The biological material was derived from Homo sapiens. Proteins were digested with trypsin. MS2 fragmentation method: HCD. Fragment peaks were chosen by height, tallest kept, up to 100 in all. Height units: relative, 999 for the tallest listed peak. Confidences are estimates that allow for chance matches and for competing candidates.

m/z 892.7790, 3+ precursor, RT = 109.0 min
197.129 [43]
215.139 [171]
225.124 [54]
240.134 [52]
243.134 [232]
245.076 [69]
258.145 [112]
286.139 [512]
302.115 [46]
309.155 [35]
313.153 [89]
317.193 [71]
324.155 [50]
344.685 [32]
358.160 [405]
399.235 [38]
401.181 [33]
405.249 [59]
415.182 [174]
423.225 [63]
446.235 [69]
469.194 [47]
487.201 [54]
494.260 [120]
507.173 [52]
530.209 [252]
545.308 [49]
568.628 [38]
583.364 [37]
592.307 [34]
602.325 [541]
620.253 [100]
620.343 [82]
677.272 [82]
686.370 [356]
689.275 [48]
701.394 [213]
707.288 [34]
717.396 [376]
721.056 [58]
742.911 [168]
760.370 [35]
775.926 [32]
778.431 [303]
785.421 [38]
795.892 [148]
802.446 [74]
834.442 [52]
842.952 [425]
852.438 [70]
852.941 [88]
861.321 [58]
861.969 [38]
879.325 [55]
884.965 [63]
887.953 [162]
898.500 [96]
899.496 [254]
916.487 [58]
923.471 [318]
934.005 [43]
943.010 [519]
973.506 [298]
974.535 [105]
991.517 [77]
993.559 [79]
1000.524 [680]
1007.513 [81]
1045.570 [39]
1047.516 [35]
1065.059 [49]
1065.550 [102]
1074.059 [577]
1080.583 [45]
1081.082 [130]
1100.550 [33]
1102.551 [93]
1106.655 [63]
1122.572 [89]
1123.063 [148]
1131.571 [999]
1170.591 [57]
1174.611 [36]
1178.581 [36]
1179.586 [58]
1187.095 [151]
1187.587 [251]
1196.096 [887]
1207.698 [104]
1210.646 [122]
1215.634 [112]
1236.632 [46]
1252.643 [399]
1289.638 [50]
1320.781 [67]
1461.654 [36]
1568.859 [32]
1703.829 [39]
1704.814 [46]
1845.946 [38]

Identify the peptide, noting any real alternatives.
(carb)-EIEDFDSLEALRLEGNTVGVEAAR
Confidence: 99%

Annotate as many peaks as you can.
ion	m/z
y(3)	317.193
y(4)	446.235
y(5)	545.308
y(6)	602.325
y(7)	701.394
y(8)	802.446
y(9)	916.487
y(10)	973.506
y(11)	1102.551
y(12)	1215.634
y(13)++	686.370
y(14)++	742.911
y(15)++	778.431
y(16)++	842.952
y(17)++	899.496
y(18)++	943.010
y(19)++	1000.524
y(20)++	1074.059
y(21)++	1131.571
y(22)++	1196.096
y(23)++	1252.643
b(2)	286.139
b(3)	415.182
b(4)	530.209
b(5)	677.272
y(8)-NH3	785.421
y(16)-NH3++	834.442
y(18)-H2O++	934.005
y(19)-H2O++	991.517
y(20)-H2O++	1065.059
y(20)-NH3++	1065.550
y(21)-H2O++	1122.572
y(21)-NH3++	1123.063
y(22)-H2O++	1187.095
y(22)-NH3++	1187.587
b(7)-H2O	861.321
a(2)	258.145
IE-CO internal	215.139
IE-H2O internal	225.124
IE internal	243.134
ED internal	245.076
IED internal	358.160
RLE internal	399.235
EDFD internal	507.173

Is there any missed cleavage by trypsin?
The number of missed sites is 1: after R12.